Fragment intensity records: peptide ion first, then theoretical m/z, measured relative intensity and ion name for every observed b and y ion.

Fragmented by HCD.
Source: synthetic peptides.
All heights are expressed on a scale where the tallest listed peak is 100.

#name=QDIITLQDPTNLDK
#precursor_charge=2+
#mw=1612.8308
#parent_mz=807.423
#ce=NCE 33
mass      I(rel)    annotation
147.113   9.5       y1
244.093   72.8      b2
262.140   10.6      y2
357.177   74.5      b3
375.224   7.1       y3
470.261   5.9       b4
489.267   10.1      y4
571.309   4.5       b5
590.314   5.0       y5
684.393   1.7       b6
687.367   100.0     y6
802.394   26.0      y7
930.453   20.2      y8
1043.537  27.5      y9
1144.584  61.5      y10
1257.668  26.7      y11
1370.753  6.5       y12
1485.780  1.9       y13

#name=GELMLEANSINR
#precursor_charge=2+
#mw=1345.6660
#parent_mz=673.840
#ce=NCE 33
mass      I(rel)    annotation
175.119   96.1      y1
187.071   22.9      b2
289.162   6.5       y2
300.155   11.6      b3
544.280   11.0      b5
645.330   11.0      y11^2
673.323   14.6      b6
803.401   100.0     y7
916.485   96.1      y8
945.435   13.4      b9
1289.652  49.0      y11

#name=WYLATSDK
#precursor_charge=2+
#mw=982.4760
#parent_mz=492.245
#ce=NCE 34
mass      I(rel)    annotation
147.113   56.4      y1
262.140   23.4      y2
349.172   40.3      y3
350.150   15.2      b2
399.206   5.8       y7^2
450.219   52.7      y4
521.257   63.5      y5
634.341   100.0     y6
797.404   72.1      y7

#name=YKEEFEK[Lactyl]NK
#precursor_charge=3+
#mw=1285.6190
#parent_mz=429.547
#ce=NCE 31
mass      I(rel)    annotation
131.081   2.5       y2^2
147.113   36.0      y1
211.108   2.1       b3^2
231.140   9.5       y3^2
261.156   56.2      y2
275.629   4.3       b4^2
292.166   16.7      b2
295.661   1.2       y4^2
421.208   18.1      b3
461.272   100.0     y3
498.238   1.9       y7^2
550.251   31.7      b4
562.285   34.8      y8^2
590.314   65.3      y4
697.319   8.3       b5
737.383   11.1      y5
826.362   5.5       b6
866.425   2.4       y6
995.468   3.5       y7
1026.478  1.4       b7

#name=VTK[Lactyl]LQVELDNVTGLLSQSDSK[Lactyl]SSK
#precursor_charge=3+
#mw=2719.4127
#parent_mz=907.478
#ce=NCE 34
mass      I(rel)    annotation
147.113   9.6       y1
201.123   12.3      b2
234.145   9.3       y2
321.177   23.8      y3
371.229   5.3       b6^2
401.239   19.0      b3
435.750   2.9       b7^2
492.292   2.4       b8^2
513.241   2.1       y9^2
514.324   14.2      b4
521.293   10.8      y4
549.806   1.9       b9^2
606.827   5.4       b10^2
608.325   25.4      y5
642.382   17.1      b5
656.361   10.6      b11^2
706.885   2.1       b12^2
723.352   19.0      y6
741.451   21.3      b6
810.384   47.9      y7
870.493   15.8      b7
938.443   20.6      y8
983.577   6.8       b8
1025.475  100.0     y9
1098.604  6.5       b9
1138.559  42.3      y10
1212.647  14.1      b10
1251.643  5.7       y11
1308.664  19.4      y12
1311.715  7.8       b11
1409.712  24.9      y13

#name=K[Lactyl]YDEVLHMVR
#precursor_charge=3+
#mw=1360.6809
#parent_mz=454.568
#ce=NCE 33
mass      I(rel)    annotation
137.597   2.3       y2^2
175.119   37.3      y1
271.647   44.1      y4^2
274.187   16.1      y2
328.189   17.9      y5^2
354.166   3.1       b5^2
364.187   8.0       b2
377.723   7.9       y6^2
405.228   61.9      y3
442.245   8.3       y7^2
479.214   14.2      b3
499.758   23.2      y8^2
542.287   100.0     y4
581.290   13.0      y9^2
608.256   11.5      b4
655.371   80.2      y5
707.325   4.4       b5
754.439   29.8      y6
883.482   13.3      y7
998.509   14.5      y8

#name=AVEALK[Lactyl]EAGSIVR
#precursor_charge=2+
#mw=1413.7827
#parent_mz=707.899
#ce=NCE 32
mass      I(rel)    annotation
171.113   100.0     b2
175.119   72.1      y1
274.187   17.9      y2
300.155   90.7      b3
371.193   58.9      b4
387.271   5.6       y3
407.221   3.5       b7^2
466.264   22.6      y8^2
474.303   12.3      y4
484.277   8.7       b5
531.325   40.6      y5
571.309   13.9      b11^2
602.362   39.4      y6
684.393   8.1       b6
731.405   59.3      y7
813.435   7.5       b7
884.472   4.0       b8
931.521   81.0      y8
941.494   6.0       b9
1044.605  17.6      y9
1115.642  19.4      y10
1141.610  2.3       b11